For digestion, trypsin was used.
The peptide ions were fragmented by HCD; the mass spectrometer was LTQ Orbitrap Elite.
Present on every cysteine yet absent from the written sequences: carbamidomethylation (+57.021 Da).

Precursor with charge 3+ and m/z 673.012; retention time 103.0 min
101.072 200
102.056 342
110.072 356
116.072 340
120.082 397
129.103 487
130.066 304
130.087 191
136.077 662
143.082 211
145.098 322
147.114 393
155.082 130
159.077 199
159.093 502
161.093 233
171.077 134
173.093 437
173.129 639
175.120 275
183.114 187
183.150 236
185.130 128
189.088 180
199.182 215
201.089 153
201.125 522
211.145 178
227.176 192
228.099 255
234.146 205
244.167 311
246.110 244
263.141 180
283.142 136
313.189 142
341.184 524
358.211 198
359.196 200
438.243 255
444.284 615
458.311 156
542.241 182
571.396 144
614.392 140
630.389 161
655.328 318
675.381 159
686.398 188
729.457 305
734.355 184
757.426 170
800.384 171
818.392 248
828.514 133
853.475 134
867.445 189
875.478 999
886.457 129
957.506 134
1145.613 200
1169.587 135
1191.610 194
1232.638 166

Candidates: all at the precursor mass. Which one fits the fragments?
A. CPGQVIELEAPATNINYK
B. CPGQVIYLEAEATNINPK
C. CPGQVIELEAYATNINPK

The peptide is CPGQVIYLEAEATNINPK (B).

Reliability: confident, 99%
Peaks accounted for:
147.114  y1
244.167  y2
358.211  y3
757.426  y7
957.506  y9
542.241  b5
655.328  b6
818.392  b7
129.103  y1-H2O
130.087  y1-NH3
341.184  y3-NH3
800.384  b7-H2O
283.142  PGQ internal
101.072  Q immonium
102.056  E immonium
136.077  Y immonium
Likely also present: LSSDDVVEQIIK, charge 2, m/z 673.37; its peaks: b2 201.125, y5 630.389, y6 729.457, y10 1145.613, y11 1232.638